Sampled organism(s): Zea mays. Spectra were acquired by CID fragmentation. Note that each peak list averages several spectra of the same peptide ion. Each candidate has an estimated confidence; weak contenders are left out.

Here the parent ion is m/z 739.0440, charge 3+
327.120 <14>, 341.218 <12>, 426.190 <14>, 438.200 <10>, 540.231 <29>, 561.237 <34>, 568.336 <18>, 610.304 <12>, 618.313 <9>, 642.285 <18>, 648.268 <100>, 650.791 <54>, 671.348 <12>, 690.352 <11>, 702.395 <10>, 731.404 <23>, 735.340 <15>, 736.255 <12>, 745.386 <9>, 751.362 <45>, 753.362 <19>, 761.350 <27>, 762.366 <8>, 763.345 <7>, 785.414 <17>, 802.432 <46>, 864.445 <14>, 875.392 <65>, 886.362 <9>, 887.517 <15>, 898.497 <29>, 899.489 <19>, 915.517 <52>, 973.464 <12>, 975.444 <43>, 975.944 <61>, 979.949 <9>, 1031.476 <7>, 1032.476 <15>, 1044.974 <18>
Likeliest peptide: ILNVQYAIPDNVNISPEC[Carbamidomethyl]R
Conf.: very strong
Mods: carbamidomethylation on C18; Formula: C96H155N27O31S; Calculated mass: 2214.1103 Da; Bond coverage: 8 of 18; Order taken from the database: I1-Q5, P9-V12, P16-R19
Peak labels:
327.120 <14> (internal PDN), 341.218 <12> (unassigned), 426.190 <14> (internal PDNV), 438.200 <10> (y7^2), 540.231 <29> (internal PDNVN), 561.237 <34> (y4), 568.336 <18> (b5), 610.304 <12> (unassigned), 618.313 <9> (unassigned), 642.285 <18> (y11-NH3^2), 648.268 <100> (y5), 650.791 <54> (y11^2), 671.348 <12> (unassigned), 690.352 <11> (unassigned), 702.395 <10> (unassigned), 731.404 <23> (b6), 735.340 <15> (unassigned), 736.255 <12> (unassigned), 745.386 <9> (unassigned), 751.362 <45> (unassigned), 753.362 <19> (unassigned), 761.350 <27> (y6), 762.366 <8> (unassigned), 763.345 <7> (unassigned), 785.414 <17> (b7-NH3), 802.432 <46> (b7), 864.445 <14> (unassigned), 875.392 <65> (y7), 886.362 <9> (unassigned), 887.517 <15> (a8), 898.497 <29> (b8-NH3), 899.489 <19> (b8-NH3 13C), 915.517 <52> (b8), 973.464 <12> (unassigned), 975.444 <43> (unassigned), 975.944 <61> (unassigned), 979.949 <9> (unassigned), 1031.476 <7> (unassigned), 1032.476 <15> (unassigned), 1044.974 <18> (unassigned)